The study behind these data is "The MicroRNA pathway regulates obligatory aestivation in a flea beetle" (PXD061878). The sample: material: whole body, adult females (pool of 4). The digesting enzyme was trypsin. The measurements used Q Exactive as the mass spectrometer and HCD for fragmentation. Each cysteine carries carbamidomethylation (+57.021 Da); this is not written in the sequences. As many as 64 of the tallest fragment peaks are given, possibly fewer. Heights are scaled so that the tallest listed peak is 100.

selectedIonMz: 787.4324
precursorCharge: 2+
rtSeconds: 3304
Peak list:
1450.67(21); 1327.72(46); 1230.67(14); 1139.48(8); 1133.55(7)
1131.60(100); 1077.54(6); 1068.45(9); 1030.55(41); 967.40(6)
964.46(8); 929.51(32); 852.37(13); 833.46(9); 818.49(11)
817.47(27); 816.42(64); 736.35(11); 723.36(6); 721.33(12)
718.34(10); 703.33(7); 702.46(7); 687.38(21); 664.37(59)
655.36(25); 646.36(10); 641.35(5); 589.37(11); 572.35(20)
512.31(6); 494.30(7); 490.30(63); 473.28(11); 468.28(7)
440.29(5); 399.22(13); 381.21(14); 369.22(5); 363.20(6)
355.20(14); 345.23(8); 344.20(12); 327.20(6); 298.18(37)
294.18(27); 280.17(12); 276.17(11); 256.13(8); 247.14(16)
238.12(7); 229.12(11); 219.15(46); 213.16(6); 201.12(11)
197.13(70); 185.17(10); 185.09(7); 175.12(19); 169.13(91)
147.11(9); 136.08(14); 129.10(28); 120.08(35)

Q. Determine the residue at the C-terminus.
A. R = arginine.

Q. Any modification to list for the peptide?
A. No.

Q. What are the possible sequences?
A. FVPVTTLEDVQAVR
How sure: 99%

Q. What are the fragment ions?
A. imm. F at 120.08 | int. VP-CO at 169.13 | y1 at 175.12 | int. VP at 197.13 | int. VT at 201.12 | a2 at 219.15 | b2 at 247.14 | int. PVT-H2O at 280.17 | int. PVT at 298.18 | b3 at 344.20 | y3 at 345.23 | int. PVTT at 399.22 | y4 at 473.28 | int. PVTTL at 512.31 | y5 at 572.35 | int. PVTTLE at 641.35 | y12-H2O(2+) at 655.36 | y12(2+) at 664.37 | y6 at 687.38 | y7 at 816.42 | y8 at 929.51 | y9 at 1030.55 | y10 at 1131.60 | y11 at 1230.67 | y12 at 1327.72

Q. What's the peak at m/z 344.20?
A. Peak m/z 344.20 -> b3: the first 3 residues (FVP), charge 1+.

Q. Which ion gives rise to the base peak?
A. m/z 1131.60 is y10: the last 10 residues (TTLEDVQAVR), charge 1+.

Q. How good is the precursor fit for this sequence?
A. Taking 787.4329 as the calculated m/z, the error equals -0.6 ppm.

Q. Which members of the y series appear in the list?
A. y1, y3, y4, y5, y6, y7, y8, y9, y10, y11 and y12.